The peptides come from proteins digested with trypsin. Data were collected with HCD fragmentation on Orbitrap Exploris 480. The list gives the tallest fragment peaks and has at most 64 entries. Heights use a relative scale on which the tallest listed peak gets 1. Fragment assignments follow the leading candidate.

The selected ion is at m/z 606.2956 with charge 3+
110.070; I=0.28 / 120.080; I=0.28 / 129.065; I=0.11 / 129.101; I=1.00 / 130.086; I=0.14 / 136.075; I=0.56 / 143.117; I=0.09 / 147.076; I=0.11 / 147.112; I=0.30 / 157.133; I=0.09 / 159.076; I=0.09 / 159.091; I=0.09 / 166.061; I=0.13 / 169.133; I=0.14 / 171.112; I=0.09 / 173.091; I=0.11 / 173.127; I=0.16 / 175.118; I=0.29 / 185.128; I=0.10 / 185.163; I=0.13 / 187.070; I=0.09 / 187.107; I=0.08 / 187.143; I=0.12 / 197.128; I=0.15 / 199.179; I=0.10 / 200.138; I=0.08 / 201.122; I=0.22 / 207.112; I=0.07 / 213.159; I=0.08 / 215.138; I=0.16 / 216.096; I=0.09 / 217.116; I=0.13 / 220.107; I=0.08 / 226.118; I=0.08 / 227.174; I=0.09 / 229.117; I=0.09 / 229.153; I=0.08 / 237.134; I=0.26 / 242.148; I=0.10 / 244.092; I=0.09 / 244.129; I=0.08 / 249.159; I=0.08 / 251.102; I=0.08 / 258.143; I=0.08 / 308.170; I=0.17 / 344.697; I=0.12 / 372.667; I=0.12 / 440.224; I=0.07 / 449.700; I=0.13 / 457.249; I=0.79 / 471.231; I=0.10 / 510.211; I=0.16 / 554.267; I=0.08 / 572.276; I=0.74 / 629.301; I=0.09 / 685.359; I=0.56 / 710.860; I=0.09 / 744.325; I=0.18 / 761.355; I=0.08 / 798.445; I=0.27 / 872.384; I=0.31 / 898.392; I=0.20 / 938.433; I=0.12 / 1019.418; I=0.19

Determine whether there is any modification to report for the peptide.
Yes. To be listed: oxidation on M9.

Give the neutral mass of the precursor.
It comes to 1815.865 Da, via (m/z − 1.00728) × 3.

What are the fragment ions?
y1+ 175.12; y4+ 457.25; y6+ 685.36; y7+ 798.45; b2+ 237.13; b3+ 308.17; b4+ 471.23; b5+ 572.28; b6+ 629.30; b7+ 744.33; b7++ 372.67; b8+ 872.38; b9+ 1019.42; b9++ 510.21; y4-NH3+ 440.22; b5-H2O+ 554.27; TG internal 159.08; IL-CO internal 199.18; LD-CO internal 201.12; DQ-CO internal 216.10; PQ internal 226.12; IL internal 227.17; LD internal 229.12; DQ internal 244.09; Imm-H 110.07; Imm-Y 136.08

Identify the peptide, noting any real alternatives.
VHAYTGDQM[+15.9949]ILDGPQR
Confidence: firm, 99%

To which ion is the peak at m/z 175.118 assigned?
m/z: 175.118 | Ion: y1+ | Description: the last residue (R), charge 1+